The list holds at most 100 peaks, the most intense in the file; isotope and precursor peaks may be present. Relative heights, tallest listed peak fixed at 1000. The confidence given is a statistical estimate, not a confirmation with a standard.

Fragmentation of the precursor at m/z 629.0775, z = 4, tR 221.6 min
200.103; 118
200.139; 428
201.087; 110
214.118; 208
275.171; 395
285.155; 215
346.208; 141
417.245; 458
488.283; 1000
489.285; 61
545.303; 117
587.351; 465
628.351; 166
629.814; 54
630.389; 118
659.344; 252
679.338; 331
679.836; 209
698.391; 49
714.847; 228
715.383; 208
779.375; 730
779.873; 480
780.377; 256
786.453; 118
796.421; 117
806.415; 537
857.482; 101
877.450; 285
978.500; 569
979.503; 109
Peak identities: y2 275.17; y3 346.21; y4 417.25; y5 488.28; y6 587.35; y8 786.45; y9 857.48; b13^2 679.34; b14^2 714.85; b15^2 779.38; y7-NH3 698.39; internal AQ 200.10; internal AK 200.14; internal AE 201.09; y5+i 489.29; b13^2+i 679.84; b15^2+i 779.87; b15^2+2i 780.38
Possible peptides:
1. VGEGIEKPVDDFAAEVAAQVAAAKQ, probability 0.90
PTMs: none; Molecular formula: C110H177N29O38; Theoretical neutral mass: 2512.2809 Da; Mass error: -0.0 ppm; Measured neutral mass: 2512.281 Da; Residues the ladder does not order: V1-A13, A18-Q19, K24-Q25
Likely co-fragmented peptide: VNAISPDVITAFNAALDR [z=3] - b2 214.12; b3 285.16; y5 545.30; y6 659.34; b8 796.42; y7 806.42; y8 877.45; y9 978.50

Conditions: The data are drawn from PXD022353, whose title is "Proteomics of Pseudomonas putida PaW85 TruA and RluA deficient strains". This one is from Pseudomonas putida KT2440. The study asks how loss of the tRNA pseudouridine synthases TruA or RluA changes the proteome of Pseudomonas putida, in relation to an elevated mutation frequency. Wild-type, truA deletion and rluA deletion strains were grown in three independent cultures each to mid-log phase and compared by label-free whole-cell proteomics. Sample details: strain: PaW85 (KT2440 isogenic); material: whole cells; genotype: rluA deletion; medium: M9 glucose + casamino acids; time: mid-log phase. enzyme=trypsin. Measurements were performed with LTQ Orbitrap XL as the instrument.